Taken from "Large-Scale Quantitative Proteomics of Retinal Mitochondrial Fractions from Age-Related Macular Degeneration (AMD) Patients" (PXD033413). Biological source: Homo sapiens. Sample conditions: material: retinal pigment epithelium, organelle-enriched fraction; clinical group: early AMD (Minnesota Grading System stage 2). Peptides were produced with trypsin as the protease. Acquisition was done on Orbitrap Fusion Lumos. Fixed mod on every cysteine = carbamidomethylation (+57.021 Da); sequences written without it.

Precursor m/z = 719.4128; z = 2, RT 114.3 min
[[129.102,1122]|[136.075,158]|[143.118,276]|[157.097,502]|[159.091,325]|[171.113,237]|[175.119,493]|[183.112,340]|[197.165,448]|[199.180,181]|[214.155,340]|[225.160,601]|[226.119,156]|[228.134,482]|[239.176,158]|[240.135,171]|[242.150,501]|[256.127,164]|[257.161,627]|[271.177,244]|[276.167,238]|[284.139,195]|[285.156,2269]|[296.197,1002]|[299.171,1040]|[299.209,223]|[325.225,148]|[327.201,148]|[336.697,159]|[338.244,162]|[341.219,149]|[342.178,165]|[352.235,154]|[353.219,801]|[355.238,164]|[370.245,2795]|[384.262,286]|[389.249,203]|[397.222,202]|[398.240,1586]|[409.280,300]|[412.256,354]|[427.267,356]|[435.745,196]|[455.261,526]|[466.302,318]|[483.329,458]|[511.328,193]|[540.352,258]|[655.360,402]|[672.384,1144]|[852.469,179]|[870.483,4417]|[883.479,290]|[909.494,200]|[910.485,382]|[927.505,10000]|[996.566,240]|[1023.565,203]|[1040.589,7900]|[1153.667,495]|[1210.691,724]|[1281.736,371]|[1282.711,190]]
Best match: GVAGIIGPTPWLTR
Assignment confidence: confident
Modified residues: none
Molecular formula: C67H108N18O17
Calculated mass: 1436.8140 Da
Precursor mass error: -2.0 ppm
Matched intensity: 80%
Cleavages seen: 10 of 13
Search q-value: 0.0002
Species: Homo sapiens
Precursor neutral mass: 1436.811 Da
Termini: one end was not made by the enzyme
Annotation:
a2: 129.102
VA-CO internal: 143.118
b2: 157.097
imm. W: 159.091
VA internal: 171.113
y1: 175.119
b3: 228.134
AGI internal: 242.150
GPT internal: 256.127
a4: 257.161
y2: 276.167
PW internal: 284.139
b4: 285.156
VAGI internal: 341.219
a5: 370.245
y3: 389.249
PWL internal: 397.222
b5: 398.240
y7^2: 435.745
a6: 483.329
b6: 511.328
y5-NH3: 655.360
y5: 672.384
y7-H2O: 852.469
y7: 870.483
y8-H2O: 909.494
y8-NH3: 910.485
y8: 927.505
y9-NH3: 1023.565
y9: 1040.589
y10: 1153.667
y11: 1210.691
y12: 1281.736